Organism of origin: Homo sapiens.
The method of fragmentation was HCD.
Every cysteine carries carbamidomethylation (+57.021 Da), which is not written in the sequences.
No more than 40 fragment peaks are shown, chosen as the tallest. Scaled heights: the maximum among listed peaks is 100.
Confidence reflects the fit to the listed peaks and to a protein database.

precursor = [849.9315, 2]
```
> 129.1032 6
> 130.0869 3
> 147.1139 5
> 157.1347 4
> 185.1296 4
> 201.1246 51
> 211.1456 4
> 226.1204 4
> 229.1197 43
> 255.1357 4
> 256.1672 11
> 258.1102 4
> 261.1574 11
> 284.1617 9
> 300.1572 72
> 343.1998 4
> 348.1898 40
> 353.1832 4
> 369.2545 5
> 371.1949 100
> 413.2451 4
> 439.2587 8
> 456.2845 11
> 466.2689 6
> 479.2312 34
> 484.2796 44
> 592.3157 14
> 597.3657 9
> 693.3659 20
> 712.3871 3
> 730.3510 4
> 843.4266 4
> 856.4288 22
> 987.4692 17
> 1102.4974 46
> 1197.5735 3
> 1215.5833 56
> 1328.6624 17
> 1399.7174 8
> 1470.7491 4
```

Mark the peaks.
{"147.1139": "y1 +K", "261.1574": "y2 +N", "348.1898": "y3 +S", "479.2312": "y4 +M", "592.3157": "y5 +L", "693.3659": "y6 +T", "856.4288": "y7 +Y", "987.4692": "y8 +M", "1102.4974": "y9 +D", "1215.5833": "y10 +L", "1328.6624": "y11 +I", "1399.7174": "y12 +A", "1470.7491": "y13 +A", "229.1197": "b2 +DI", "300.1572": "b3 +A", "371.1949": "b4 +A", "484.2796": "b5 +I", "597.3657": "b6 +L", "712.3871": "b7 +D", "843.4266": "b8 +M", "129.1032": "y1-H2O", "130.0869": "y1-NH3", "1197.5735": "y10-H2O", "353.1832": "b4-H2O", "466.2689": "b5-H2O", "201.1246": "a2", "343.1998": "a4", "456.2845": "a5", "157.1347": "internal IA-CO", "185.1296": "internal IA", "256.1672": "internal IAA", "369.2545": "internal IAAI", "413.2451": "internal AILD"}

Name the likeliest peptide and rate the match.
  DIAAILDMYTLMSNK [confident]